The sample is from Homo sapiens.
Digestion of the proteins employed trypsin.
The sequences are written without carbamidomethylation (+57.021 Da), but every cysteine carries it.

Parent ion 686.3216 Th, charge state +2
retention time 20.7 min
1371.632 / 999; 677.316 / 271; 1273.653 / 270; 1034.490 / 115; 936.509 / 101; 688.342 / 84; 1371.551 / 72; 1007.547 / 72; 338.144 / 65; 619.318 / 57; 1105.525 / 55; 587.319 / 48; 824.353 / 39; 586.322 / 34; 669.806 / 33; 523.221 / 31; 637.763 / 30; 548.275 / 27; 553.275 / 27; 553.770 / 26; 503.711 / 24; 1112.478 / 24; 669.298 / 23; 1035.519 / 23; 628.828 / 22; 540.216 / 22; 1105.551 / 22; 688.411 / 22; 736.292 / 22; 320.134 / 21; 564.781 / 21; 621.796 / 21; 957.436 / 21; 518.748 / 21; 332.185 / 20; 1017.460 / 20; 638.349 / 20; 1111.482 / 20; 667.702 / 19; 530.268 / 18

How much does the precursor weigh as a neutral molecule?
1370.629 Da, calculated as (m/z − 1.00728) × 2.

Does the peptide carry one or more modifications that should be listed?
Yes, report phosphorylation on S7.

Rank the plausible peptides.
EHAPLAS(+79.97)PVENK
Chance of being right: 99%
Alternative assignments: none

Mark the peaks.
b3-H2O = 320.134; b3 = 338.144; b5-H2O = 530.268; b5 = 548.275; y5 = 586.322; b6 = 619.318; y11++ = 621.796; p-H2O++ = 677.316; b7-H3PO4 = 688.342; y6-NH3 = 736.292; y7 = 824.353; y9-H3PO4 = 936.509; y10-H3PO4 = 1007.547; y9-NH3 = 1017.460; y9 = 1034.490; y10 = 1105.525; b10 = 1111.482; b10 isotope = 1112.478; p = 1371.632

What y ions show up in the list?
y5, y7, y9, y10 and y11.

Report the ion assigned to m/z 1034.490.
Identity of m/z 1034.490: y9 - the last 9 residues (PLASPVENK), charge 1+.

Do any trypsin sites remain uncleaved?
None present.

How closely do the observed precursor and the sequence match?
Compared with the calculated m/z (686.3188), the error amounts to +4.0 ppm.